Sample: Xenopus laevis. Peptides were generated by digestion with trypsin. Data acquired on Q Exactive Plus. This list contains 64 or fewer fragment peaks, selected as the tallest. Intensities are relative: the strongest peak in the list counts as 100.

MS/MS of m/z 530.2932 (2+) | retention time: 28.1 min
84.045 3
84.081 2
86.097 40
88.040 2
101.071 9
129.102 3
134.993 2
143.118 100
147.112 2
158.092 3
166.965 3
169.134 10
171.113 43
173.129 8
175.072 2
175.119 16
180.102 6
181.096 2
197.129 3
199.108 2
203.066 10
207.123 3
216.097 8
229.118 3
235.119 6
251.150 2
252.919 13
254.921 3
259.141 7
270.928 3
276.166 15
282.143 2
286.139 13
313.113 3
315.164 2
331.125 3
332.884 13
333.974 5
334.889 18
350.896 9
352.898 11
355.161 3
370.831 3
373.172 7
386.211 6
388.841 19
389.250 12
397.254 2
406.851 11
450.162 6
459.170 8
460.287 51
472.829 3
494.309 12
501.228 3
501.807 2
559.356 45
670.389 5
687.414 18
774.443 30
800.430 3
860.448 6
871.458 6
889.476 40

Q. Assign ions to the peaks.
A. {"84.045": "imm. Q-17", "86.097": "imm. L/I", "88.040": "imm. D", "101.071": "imm. Q", "143.118": "a2", "158.092": "y1-17", "171.113": "b2", "175.072": "int DS-28", "175.119": "y1", "203.066": "int DS", "216.097": "int SQ", "229.118": "int LD", "259.141": "y2-17", "276.166": "y2", "286.139": "b3", "313.113": "int DSQ-18", "315.164": "int SQV", "331.125": "int DSQ", "355.161": "b4-18", "373.172": "b4", "389.250": "y3", "460.287": "y4", "501.228": "b5", "559.356": "y5", "670.389": "y6-17", "687.414": "y6", "774.443": "y7", "871.458": "y8-18", "889.476": "y8"}

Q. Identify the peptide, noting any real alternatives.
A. GLDSQVAITR, probability 99%